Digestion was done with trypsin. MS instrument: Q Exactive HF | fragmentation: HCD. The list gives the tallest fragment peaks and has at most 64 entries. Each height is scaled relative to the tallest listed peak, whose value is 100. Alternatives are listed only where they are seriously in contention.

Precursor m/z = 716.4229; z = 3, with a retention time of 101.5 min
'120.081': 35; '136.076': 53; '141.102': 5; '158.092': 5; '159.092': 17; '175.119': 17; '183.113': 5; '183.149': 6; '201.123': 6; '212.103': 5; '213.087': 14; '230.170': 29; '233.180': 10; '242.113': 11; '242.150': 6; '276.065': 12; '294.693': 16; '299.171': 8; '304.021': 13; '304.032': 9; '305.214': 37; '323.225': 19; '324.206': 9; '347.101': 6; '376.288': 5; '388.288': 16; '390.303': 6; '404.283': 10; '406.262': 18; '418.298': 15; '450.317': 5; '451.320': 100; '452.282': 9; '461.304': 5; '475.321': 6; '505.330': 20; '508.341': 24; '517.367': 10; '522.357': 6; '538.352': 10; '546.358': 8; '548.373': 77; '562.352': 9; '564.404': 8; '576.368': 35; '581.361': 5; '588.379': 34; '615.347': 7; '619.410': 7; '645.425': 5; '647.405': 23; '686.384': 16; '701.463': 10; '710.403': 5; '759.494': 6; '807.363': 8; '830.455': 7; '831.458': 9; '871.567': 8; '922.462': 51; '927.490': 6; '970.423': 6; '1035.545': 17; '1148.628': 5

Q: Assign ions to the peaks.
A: internal-LQ (242.150), internal-C[Carbamidomethyl]D (276.065), y2(2+) (294.693), internal-LQG (299.171), intact tag (305.214), internal-AC[Carbamidomethyl]D (347.101), b1 (406.262), y1 (451.320), b2 (505.330), a3 (548.373), b3 (576.368), y2 (588.379), a4 (619.410), b4 (647.405), y3 (701.463), y5 (871.567), b6 (922.462), b7 (1035.545), b8 (1148.628)

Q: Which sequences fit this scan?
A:
  [TMTpro]-TVAAC[Carbamidomethyl]DLLQGLLHK[TMTpro] (0.99)

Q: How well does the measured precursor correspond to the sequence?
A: Theoretical m/z = 716.4216, thus error = +1.8 ppm.

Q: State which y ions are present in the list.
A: y1, y2, y3 and y5.

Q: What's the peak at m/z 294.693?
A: m/z 294.693 is due to y2(2+), that is, the last 2 residues (HK), charge 2+.

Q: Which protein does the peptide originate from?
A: Serine/threonine-protein kinase Sgk2 (Sgk2, Q8R4U9), residues 258 to 271.